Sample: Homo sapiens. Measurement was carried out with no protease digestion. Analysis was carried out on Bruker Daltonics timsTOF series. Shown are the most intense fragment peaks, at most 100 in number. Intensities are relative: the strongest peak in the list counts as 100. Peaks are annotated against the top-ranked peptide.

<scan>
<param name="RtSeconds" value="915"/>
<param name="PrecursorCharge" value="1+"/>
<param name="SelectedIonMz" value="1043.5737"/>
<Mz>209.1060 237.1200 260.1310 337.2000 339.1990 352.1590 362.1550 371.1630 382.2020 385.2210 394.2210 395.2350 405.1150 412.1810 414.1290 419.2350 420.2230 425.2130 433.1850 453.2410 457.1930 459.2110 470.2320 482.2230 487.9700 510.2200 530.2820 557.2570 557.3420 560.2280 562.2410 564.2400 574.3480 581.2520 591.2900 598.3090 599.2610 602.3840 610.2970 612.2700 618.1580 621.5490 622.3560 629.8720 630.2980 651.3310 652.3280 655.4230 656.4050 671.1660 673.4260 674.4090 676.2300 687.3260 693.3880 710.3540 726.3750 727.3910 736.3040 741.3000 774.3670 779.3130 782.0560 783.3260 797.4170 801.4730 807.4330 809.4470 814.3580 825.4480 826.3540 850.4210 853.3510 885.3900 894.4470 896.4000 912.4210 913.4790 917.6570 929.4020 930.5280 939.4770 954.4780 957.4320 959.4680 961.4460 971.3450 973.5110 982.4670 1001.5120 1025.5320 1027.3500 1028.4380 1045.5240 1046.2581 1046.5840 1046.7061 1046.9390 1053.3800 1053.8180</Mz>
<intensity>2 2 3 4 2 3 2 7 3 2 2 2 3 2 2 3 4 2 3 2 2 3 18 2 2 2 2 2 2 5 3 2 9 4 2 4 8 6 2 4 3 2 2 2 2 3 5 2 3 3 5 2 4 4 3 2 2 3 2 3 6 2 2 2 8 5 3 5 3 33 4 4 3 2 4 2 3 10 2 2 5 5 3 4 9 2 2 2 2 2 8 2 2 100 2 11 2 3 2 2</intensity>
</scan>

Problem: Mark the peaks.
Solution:
ion	m/z
b3+	371.1630
b4+	470.2320
y5+	574.3480
b5-NH3+	581.2520
y6+	673.4260
b6+	726.3750
y7+	801.4730
b7-H2O+	807.4330
b7+	825.4480

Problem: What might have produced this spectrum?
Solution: NQQVQKVSL (almost certain)

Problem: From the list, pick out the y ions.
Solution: y5, y6 and y7.

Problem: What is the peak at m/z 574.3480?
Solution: m/z 574.3480 is identified as y5+, representing the last 5 residues (QKVSL), charge 1+.

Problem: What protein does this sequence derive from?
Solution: Coronin-7 (CORO7, P57737), residues 377 to 385.

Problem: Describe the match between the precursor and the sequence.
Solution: That is an error of -10.2 ppm, since the calculated m/z is 1043.5844.